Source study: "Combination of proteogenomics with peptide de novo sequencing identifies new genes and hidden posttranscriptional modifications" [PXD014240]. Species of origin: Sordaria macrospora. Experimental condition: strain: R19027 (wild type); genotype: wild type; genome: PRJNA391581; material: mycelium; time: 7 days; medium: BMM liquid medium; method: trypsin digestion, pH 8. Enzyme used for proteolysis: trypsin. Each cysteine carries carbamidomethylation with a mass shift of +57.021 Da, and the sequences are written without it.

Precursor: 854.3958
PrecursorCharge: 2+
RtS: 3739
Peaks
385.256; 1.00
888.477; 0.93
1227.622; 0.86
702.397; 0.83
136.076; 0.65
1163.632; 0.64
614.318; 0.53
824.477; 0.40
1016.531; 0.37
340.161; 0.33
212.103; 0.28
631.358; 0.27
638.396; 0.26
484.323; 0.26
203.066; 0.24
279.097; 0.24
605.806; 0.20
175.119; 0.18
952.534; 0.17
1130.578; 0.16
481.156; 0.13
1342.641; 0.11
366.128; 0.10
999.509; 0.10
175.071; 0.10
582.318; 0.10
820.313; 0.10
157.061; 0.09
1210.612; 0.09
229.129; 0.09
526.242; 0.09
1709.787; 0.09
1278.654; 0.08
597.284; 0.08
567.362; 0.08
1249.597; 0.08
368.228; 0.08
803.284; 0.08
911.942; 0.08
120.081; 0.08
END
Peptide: SDYDPNQWAM[Oxidation]VPLR [very strong, 99%]
PTMs: oxidation on M10 | Molecular formula: C75H110N20O24S | Calculated mass: 1706.7723 Da | Precursor mass error: +2.8 ppm | Matched intensity: 93% | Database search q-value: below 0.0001 | Species: Sordaria macrospora | Observed mass: 1706.777 Da | Stretches of unproven order: S1-D2, P12-L13
Peak labels: 136.076 -> immonium Y, 175.071 -> a2, 175.119 -> y1, 203.066 -> b2, 212.103 -> int. PN, 279.097 -> int. DY, 340.161 -> int. PNQ, 366.128 -> b3, 368.228 -> y3-NH3, 385.256 -> y3, 481.156 -> b4, 484.323 -> y4, 526.242 -> int. PNQW, 567.362 -> y5-CH4SO, 582.318 -> y10-CH4SO^2, 605.806 -> y10-NH3^2, 614.318 -> y10^2, 631.358 -> y5, 638.396 -> y6-CH4SO, 702.397 -> y6, 803.284 -> b7-NH3, 820.313 -> b7, 824.477 -> y7-CH4SO, 888.477 -> y7, 952.534 -> y8-CH4SO, 999.509 -> y8-NH3, 1016.531 -> y8, 1130.578 -> y9, 1163.632 -> y10-CH4SO, 1210.612 -> y10-NH3, 1227.622 -> y10, 1278.654 -> y11-CH4SO